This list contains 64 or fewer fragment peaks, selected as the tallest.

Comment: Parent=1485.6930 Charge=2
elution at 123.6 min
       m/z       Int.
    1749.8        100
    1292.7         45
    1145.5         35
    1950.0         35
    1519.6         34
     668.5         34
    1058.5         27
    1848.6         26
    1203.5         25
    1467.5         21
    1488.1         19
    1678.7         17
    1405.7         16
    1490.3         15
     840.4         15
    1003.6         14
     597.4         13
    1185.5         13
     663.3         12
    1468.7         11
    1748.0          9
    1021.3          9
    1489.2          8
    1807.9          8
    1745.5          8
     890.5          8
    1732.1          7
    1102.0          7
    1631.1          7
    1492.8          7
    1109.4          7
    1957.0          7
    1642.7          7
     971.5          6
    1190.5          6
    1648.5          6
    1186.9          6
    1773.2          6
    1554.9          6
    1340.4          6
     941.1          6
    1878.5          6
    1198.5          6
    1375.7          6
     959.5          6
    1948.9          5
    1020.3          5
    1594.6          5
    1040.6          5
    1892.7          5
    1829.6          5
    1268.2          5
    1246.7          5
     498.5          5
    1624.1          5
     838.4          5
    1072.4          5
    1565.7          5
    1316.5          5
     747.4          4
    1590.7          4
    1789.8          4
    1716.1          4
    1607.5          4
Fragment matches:
597.4: y5
668.5: y6
840.4: y8
890.5: b8-H2O
971.5: y9
1003.6: b9-H2O
1021.3: b9
1040.6: y10-H2O
1058.5: y10
1145.5: y11
1203.5: b11-H2O
1292.7: y12
1405.7: y13
1519.6: y14
1565.7: b14
1678.7: b15
1749.8: y16
1807.9: b16-H2O
1848.6: y17
1950.0: y18
Match: YDQATDTILTVTENIFSSMGDAGEMVR(+6.02) (confident, 99%)
PTMs: a heavy SILAC label on R27 | Molecular formula: C119[13C]6H198N32O47S2 | Backbone bonds with an ion: 12 of 26 | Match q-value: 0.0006 | Measured neutral mass: 2969.371 Da | Residues the ladder does not order: Y1-L9, T12-E13, G20-D21, G23-R27

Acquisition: Sample origin: Mus musculus. Sample conditions: strain: TtT/GF; material: cultured cells; silac mix: vehicle (light) and SB431542 TGFβ receptor I inhibitor (heavy); fraction: fraction 1. Proteins were proteolysed with trypsin. The instrument in this experiment was LTQ Orbitrap. Fragment masses are of low resolution, good to about 0.5 m/z.